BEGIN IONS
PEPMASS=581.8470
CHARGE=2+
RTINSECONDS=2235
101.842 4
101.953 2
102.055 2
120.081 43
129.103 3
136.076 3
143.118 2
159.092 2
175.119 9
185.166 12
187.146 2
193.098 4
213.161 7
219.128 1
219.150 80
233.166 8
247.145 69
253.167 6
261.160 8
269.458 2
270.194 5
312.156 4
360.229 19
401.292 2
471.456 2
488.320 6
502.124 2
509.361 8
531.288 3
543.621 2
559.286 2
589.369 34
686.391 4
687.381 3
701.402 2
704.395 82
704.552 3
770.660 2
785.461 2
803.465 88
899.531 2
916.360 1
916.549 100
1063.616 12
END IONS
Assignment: VFLVDTSILR
Match confidence: 0.99
Mods: none; Calculated mass: 1161.6758 Da; Matched intensity: 90%; Residues the ladder does not order: none
Fragment matches: 120.081 = imm(F); 175.119 = y1; 185.166 = int(LV-CO); 213.161 = int(LV); 219.150 = a2; 233.166 = int(FL-CO); 247.145 = b2; 261.160 = int(FL); 270.194 = y2-H2O; 360.229 = b3; 401.292 = y3; 488.320 = y4; 589.369 = y5; 686.391 = y6-H2O; 704.395 = y6; 785.461 = y7-H2O; 803.465 = y7; 899.531 = y8-NH3; 916.549 = y8; 1063.616 = y9

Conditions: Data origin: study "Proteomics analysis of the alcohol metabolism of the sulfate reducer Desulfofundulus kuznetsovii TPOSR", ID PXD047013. Species: Desulfofundulus sp. TPOSR. Recorded for this sample: strain: TPOSR (DSM 110707); genome: GCF_011393055.1; material: cells; treatment: lactate (20 mM) as electron donor; time: mid-exponential phase. Digest: trypsin. Instrument used: Orbitrap Exploris 480. Fragmentation used: HCD.